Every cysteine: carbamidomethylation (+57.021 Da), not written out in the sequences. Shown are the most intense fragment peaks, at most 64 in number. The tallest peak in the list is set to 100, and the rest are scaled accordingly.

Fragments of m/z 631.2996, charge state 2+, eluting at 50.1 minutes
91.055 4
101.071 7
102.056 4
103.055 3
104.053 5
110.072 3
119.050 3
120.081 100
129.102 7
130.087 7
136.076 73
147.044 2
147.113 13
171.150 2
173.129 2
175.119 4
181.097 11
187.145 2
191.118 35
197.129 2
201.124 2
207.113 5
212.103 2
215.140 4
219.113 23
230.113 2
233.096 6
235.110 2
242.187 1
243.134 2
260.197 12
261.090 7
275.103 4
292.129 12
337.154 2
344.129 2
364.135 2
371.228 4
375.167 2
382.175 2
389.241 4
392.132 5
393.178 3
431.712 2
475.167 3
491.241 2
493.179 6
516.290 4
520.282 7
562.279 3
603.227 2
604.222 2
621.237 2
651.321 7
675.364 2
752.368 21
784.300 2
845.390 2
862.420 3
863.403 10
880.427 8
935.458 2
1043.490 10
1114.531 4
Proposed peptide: FAYQTMMEIK (almost certain)
Mods: none; Molecular formula: C57H88N12O16S2; Calculated mass: 1260.5883 Da; Precursor error: -2.9 ppm; Backbone bonds with an ion: 9 of 9; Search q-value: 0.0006; Order taken from the database: none
Fragment assignments: [(101.071, "Q immonium"), (102.056, "E immonium"), (104.053, "M immonium"), (120.081, "F immonium"), (129.102, "y1-H2O"), (130.087, "y1-NH3"), (136.076, "Y immonium"), (147.113, "y1"), (191.118, "a2"), (207.113, "AY-CO internal"), (212.103, "QT-H2O internal"), (215.140, "EI-CO internal"), (219.113, "b2"), (230.113, "QT internal"), (233.096, "TM internal"), (235.110, "AY internal"), (242.187, "y2-H2O"), (243.134, "EI internal"), (260.197, "y2"), (261.090, "ME internal"), (292.129, "YQ internal"), (364.135, "TMM internal"), (371.228, "y3-H2O"), (375.167, "YQT-H2O internal"), (382.175, "b3"), (389.241, "y3"), (392.132, "MME internal"), (393.178, "YQT internal"), (431.712, "y7-H2O++"), (493.179, "TMME internal"), (520.282, "y4"), (651.321, "y5"), (752.368, "y6"), (862.420, "y7-H2O"), (863.403, "y7-NH3"), (880.427, "y7"), (1043.490, "y8"), (1114.531, "y9")]

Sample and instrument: For digestion, trypsin was used. Method used for fragmentation: HCD.